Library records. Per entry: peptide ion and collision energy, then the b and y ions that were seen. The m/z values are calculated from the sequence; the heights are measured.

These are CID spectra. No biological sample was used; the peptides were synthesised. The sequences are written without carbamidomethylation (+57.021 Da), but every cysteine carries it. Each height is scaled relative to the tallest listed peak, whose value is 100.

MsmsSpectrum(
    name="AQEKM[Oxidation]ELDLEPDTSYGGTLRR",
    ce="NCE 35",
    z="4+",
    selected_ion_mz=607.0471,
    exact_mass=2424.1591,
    mass_to_charge=np.array([175.119, 182.455, 200.103, 201.463, 220.470, 229.124, 273.180, 274.824, 301.690, 329.146, 330.201, 331.220, 337.517, 367.163, 375.860, 408.211, 411.733, 423.705, 444.304, 451.225, 455.249, 457.241, 481.218, 488.920, 505.773, 537.760, 563.286, 564.957, 611.812, 659.395, 676.334, 699.681, 708.322, 732.876, 733.319, 742.695, 751.023, 758.845, 785.381, 790.389, 802.361, 822.458, 846.403, 883.893, 909.490, 911.453, 961.430, 1010.538, 1074.514, 1203.556]),
    h=np.array([1, 1, 9, 4, 1, 4, 1, 1, 3, 4, 3, 3, 1, 4, 1, 96, 4, 20, 3, 6, 13, 7, 44, 14, 71, 53, 16, 4, 12, 4, 47, 8, 5, 58, 58, 75, 2, 5, 2, 100, 2, 4, 14, 1, 1, 2, 23, 1, 5, 20]),
    ion=["y(1)", "y(4)(3+)", "b(2)", "y(5)(3+)", "y(6)(3+)", "b(4)(2+)", "y(4)(2+)", "y(7)(3+)", "y(5)(2+)", "b(3)", "y(6)(2+)", "y(2)", "y(9)(3+)", "b(6)(2+)", "y(10)(3+)", "y(11)(3+)", "y(7)(2+)", "b(7)(2+)", "y(3)", "y(12)(3+)", "y(8)(2+)", "b(4)", "b(8)(2+)", "y(13)(3+)", "y(9)(2+)", "b(9)(2+)", "y(10)(2+)", "y(15)(3+)", "y(11)(2+)", "y(6)", "y(12)(2+)", "y(18)(3+)", "b(12)(2+)", "y(13)(2+)", "b(6)", "y(19)(3+)", "b(20)(3+)", "b(13)(2+)", "y(20)(3+)", "y(14)(2+)", "b(14)(2+)", "y(7)", "b(7)", "b(15)(2+)", "y(8)", "y(16)(2+)", "b(8)", "y(9)", "b(9)", "b(10)"]
)

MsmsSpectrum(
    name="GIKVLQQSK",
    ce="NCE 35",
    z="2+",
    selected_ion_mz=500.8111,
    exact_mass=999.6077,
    mass_to_charge=np.array([147.113, 171.113, 234.145, 256.184, 299.208, 302.177, 320.213, 351.711, 362.203, 384.242, 398.276, 415.758, 427.758, 472.300, 490.262, 511.360, 603.346, 639.419, 702.414, 767.477, 830.509, 854.509, 943.594]),
    h=np.array([1, 2, 4, 1, 5, 1, 1, 1, 6, 1, 35, 100, 1, 11, 15, 9, 79, 5, 86, 5, 19, 5, 1]),
    ion=["y(1)", "b(2)", "y(2)", "b(5)(2+)", "b(3)", "y(5)(2+)", "b(6)(2+)", "y(6)(2+)", "y(3)", "b(7)(2+)", "b(4)", "y(7)(2+)", "b(8)(2+)", "y(8)(2+)", "y(4)", "b(5)", "y(5)", "b(6)", "y(6)", "b(7)", "y(7)", "b(8)", "y(8)"]
)

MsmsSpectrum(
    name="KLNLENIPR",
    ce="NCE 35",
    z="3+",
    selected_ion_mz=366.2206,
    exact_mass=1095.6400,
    mass_to_charge=np.array([136.589, 175.119, 193.132, 235.160, 242.186, 250.153, 272.172, 299.682, 314.674, 356.229, 356.703, 371.216, 385.256, 413.245, 428.238, 461.771, 469.313, 484.780, 499.299, 598.356, 628.341, 712.399, 825.483]),
    h=np.array([3, 2, 2, 1, 5, 19, 100, 83, 2, 22, 22, 1, 15, 34, 2, 1, 33, 1, 85, 14, 1, 24, 1]),
    ion=["y(2)(2+)", "y(1)", "y(3)(2+)", "b(4)(2+)", "b(2)", "y(4)(2+)", "y(2)", "b(5)(2+)", "y(5)(2+)", "b(3)", "b(6)(2+)", "y(6)(2+)", "y(3)", "b(7)(2+)", "y(7)(2+)", "b(8)(2+)", "b(4)", "y(8)(2+)", "y(4)", "b(5)", "y(5)", "b(6)", "b(7)"]
)

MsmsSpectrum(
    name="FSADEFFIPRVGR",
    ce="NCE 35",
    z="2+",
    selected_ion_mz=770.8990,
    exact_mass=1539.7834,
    mass_to_charge=np.array([232.140, 235.108, 306.145, 331.209, 349.227, 421.172, 422.761, 487.310, 496.295, 550.214, 560.817, 584.363, 618.330, 653.849, 655.332, 697.283, 697.365, 697.447, 844.351, 844.515, 957.435, 991.584, 1054.488, 1120.626, 1210.589, 1235.653, 1306.690, 1309.658, 1366.679, 1393.722]),
    h=np.array([1, 1, 1, 3, 1, 2, 2, 2, 27, 4, 100, 20, 9, 5, 1, 13, 13, 13, 8, 8, 2, 3, 1, 1, 3, 1, 1, 2, 5, 1]),
    ion=["y(2)", "b(2)", "b(3)", "y(3)", "y(6)(2+)", "b(4)", "y(7)(2+)", "y(4)", "y(8)(2+)", "b(5)", "y(9)(2+)", "y(5)", "y(10)(2+)", "y(11)(2+)", "b(11)(2+)", "b(6)", "y(12)(2+)", "y(6)", "b(7)", "y(7)", "b(8)", "y(8)", "b(9)", "y(9)", "b(10)", "y(10)", "y(11)", "b(11)", "b(12)", "y(12)"]
)

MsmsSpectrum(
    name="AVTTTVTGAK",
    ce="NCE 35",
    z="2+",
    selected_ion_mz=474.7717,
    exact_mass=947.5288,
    mass_to_charge=np.array([147.113, 171.113, 218.150, 238.147, 272.160, 275.171, 373.208, 376.219, 389.719, 439.253, 475.287, 573.324, 576.335, 674.372, 677.383, 731.393, 778.430, 802.430, 877.499]),
    h=np.array([1, 22, 1, 1, 9, 7, 4, 6, 22, 4, 1, 3, 11, 5, 17, 1, 100, 4, 1]),
    ion=["y(1)", "b(2)", "y(2)", "y(5)(2+)", "b(3)", "y(3)", "b(4)", "y(4)", "y(8)(2+)", "y(9)(2+)", "y(5)", "b(6)", "y(6)", "b(7)", "y(7)", "b(8)", "y(8)", "b(9)", "y(9)"]
)

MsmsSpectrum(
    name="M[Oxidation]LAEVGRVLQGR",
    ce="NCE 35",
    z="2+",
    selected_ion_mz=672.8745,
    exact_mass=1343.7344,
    mass_to_charge=np.array([232.140, 261.127, 332.164, 360.199, 364.730, 387.202, 393.241, 436.737, 442.775, 461.206, 473.283, 507.296, 542.815, 557.308, 560.275, 572.352, 585.819, 599.357, 617.296, 773.397, 785.474, 872.466, 884.542, 985.550, 1084.622, 1113.609, 1170.630, 1197.706]),
    h=np.array([5, 7, 7, 7, 5, 2, 2, 2, 100, 7, 8, 8, 9, 8, 5, 13, 7, 9, 2, 6, 2, 4, 6, 6, 1, 9, 13, 2]),
    ion=["y(2)", "b(2)", "b(3)", "y(3)", "y(6)(2+)", "b(7)(2+)", "y(7)(2+)", "b(8)(2+)", "y(8)(2+)", "b(4)", "y(4)", "y(9)(2+)", "y(10)(2+)", "b(10)(2+)", "b(5)", "y(5)", "b(11)(2+)", "y(11)(2+)", "b(6)", "b(7)", "y(7)", "b(8)", "y(8)", "b(9)", "y(10)", "b(10)", "b(11)", "y(11)"]
)

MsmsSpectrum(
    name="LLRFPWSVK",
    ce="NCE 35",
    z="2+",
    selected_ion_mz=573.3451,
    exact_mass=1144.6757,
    mass_to_charge=np.array([227.175, 246.181, 260.150, 314.202, 333.213, 382.211, 383.277, 407.242, 450.758, 460.261, 500.292, 516.803, 519.293, 530.345, 616.345, 627.398, 763.414, 813.477, 900.509, 919.515, 999.577, 1032.599]),
    h=np.array([3, 14, 1, 1, 18, 1, 19, 4, 20, 5, 18, 13, 5, 17, 15, 3, 19, 33, 53, 7, 100, 3]),
    ion=["b(2)", "y(2)", "y(4)(2+)", "b(5)(2+)", "y(3)", "y(6)(2+)", "b(3)", "b(6)(2+)", "b(7)(2+)", "y(7)(2+)", "b(8)(2+)", "y(8)(2+)", "y(4)", "b(4)", "y(5)", "b(5)", "y(6)", "b(6)", "b(7)", "y(7)", "b(8)", "y(8)"]
)

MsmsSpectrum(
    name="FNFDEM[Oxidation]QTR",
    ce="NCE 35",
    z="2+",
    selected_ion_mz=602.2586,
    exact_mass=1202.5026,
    mass_to_charge=np.array([175.119, 262.119, 276.134, 276.167, 340.655, 398.169, 404.225, 409.187, 471.703, 524.214, 528.724, 551.261, 653.257, 680.303, 795.330, 800.292, 928.351, 942.399, 1029.398, 1056.442]),
    h=np.array([3, 48, 10, 10, 1, 1, 13, 15, 23, 10, 14, 23, 6, 31, 63, 4, 4, 100, 4, 4]),
    ion=["y(1)", "b(2)", "y(4)(2+)", "y(2)", "y(5)(2+)", "y(6)(2+)", "y(3)", "b(3)", "y(7)(2+)", "b(4)", "y(8)(2+)", "y(4)", "b(5)", "y(5)", "y(6)", "b(6)", "b(7)", "y(7)", "b(8)", "y(8)"]
)

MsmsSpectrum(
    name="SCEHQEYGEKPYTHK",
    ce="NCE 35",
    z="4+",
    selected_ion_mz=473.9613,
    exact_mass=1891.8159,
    mass_to_charge=np.array([147.113, 183.432, 248.070, 257.589, 258.482, 284.172, 301.496, 321.619, 323.171, 374.857, 377.113, 385.219, 386.140, 387.219, 416.837, 417.872, 449.187, 451.740, 467.672, 480.251, 496.182, 503.542, 514.171, 548.283, 560.704, 561.783, 582.911, 602.602, 624.751, 626.304, 642.230, 645.336, 673.278, 690.333, 754.809, 758.863, 771.273, 773.430, 805.333, 823.384, 902.473, 934.336, 959.495, 991.357, 1120.400, 1122.558]),
    h=np.array([4, 1, 86, 8, 4, 1, 1, 20, 20, 10, 23, 3, 47, 15, 5, 1, 25, 5, 16, 22, 6, 3, 37, 4, 10, 100, 54, 1, 5, 27, 5, 30, 4, 23, 3, 2, 17, 4, 8, 1, 1, 5, 1, 2, 8, 3]),
    ion=["y(1)", "y(4)(3+)", "b(2)", "b(4)(2+)", "y(6)(3+)", "y(2)", "y(7)(3+)", "b(5)(2+)", "y(5)(2+)", "y(9)(3+)", "b(3)", "y(3)", "b(6)(2+)", "y(6)(2+)", "b(10)(3+)", "y(10)(3+)", "b(11)(3+)", "y(7)(2+)", "b(7)(2+)", "y(8)(2+)", "b(8)(2+)", "b(12)(3+)", "b(4)", "y(4)", "b(9)(2+)", "y(9)(2+)", "b(14)(3+)", "y(14)(3+)", "b(10)(2+)", "y(10)(2+)", "b(5)", "y(5)", "b(11)(2+)", "y(11)(2+)", "b(12)(2+)", "y(12)(2+)", "b(6)", "y(6)", "b(13)(2+)", "y(13)(2+)", "y(7)", "b(7)", "y(8)", "b(8)", "b(9)", "y(9)"]
)

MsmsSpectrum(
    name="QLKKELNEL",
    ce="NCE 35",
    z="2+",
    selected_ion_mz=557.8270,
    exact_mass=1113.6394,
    mass_to_charge=np.array([242.150, 261.145, 314.195, 370.245, 373.208, 375.187, 437.256, 488.271, 492.280, 493.798, 498.340, 617.314, 627.382, 740.466, 745.409, 854.509, 873.504, 983.552, 986.588]),
    h=np.array([9, 8, 1, 5, 1, 15, 12, 10, 100, 18, 3, 7, 4, 8, 43, 6, 52, 2, 1]),
    ion=["b(2)", "y(2)", "b(5)(2+)", "b(3)", "y(6)(2+)", "y(3)", "y(7)(2+)", "y(4)", "b(8)(2+)", "y(8)(2+)", "b(4)", "y(5)", "b(5)", "b(6)", "y(6)", "b(7)", "y(7)", "b(8)", "y(8)"]
)

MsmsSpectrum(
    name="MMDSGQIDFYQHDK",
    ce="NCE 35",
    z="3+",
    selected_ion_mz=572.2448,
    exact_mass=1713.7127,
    mass_to_charge=np.array([200.103, 262.140, 263.088, 264.132, 345.664, 378.115, 399.199, 419.198, 465.147, 522.169, 527.257, 533.254, 597.283, 625.794, 650.227, 669.310, 690.321, 726.823, 727.297, 763.311, 784.811, 792.343, 837.389, 878.338, 952.416, 1025.407, 1065.500, 1188.470, 1193.559, 1250.580, 1316.529, 1453.588]),
    h=np.array([1, 1, 4, 1, 1, 1, 1, 1, 1, 1, 1, 1, 1, 4, 1, 6, 1, 100, 100, 1, 1, 49, 1, 1, 1, 1, 1, 1, 1, 1, 1, 1]),
    ion=["y(3)(2+)", "y(2)", "b(2)", "y(4)(2+)", "y(5)(2+)", "b(3)", "y(3)", "y(6)(2+)", "b(4)", "b(5)", "y(4)", "y(8)(2+)", "y(9)(2+)", "y(10)(2+)", "b(6)", "y(11)(2+)", "y(5)", "y(12)(2+)", "b(12)(2+)", "b(7)", "b(13)(2+)", "y(13)(2+)", "y(6)", "b(8)", "y(7)", "b(9)", "y(8)", "b(10)", "y(9)", "y(10)", "b(11)", "b(12)"]
)

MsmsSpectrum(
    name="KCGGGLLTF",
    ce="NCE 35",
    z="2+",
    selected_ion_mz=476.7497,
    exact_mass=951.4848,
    mass_to_charge=np.array([166.086, 202.092, 267.134, 287.144, 289.133, 343.686, 346.154, 380.218, 394.210, 403.176, 460.197, 493.302, 550.324, 573.281, 607.345, 664.366, 686.365, 787.413, 824.397]),
    h=np.array([51, 1, 69, 1, 3, 3, 2, 25, 69, 5, 4, 1, 1, 17, 1, 3, 100, 100, 1]),
    ion=["y(1)", "b(4)(2+)", "y(2)", "b(6)(2+)", "b(2)", "b(7)(2+)", "b(3)", "y(3)", "b(8)(2+)", "b(4)", "b(5)", "y(4)", "y(5)", "b(6)", "y(6)", "y(7)", "b(7)", "b(8)", "y(8)"]
)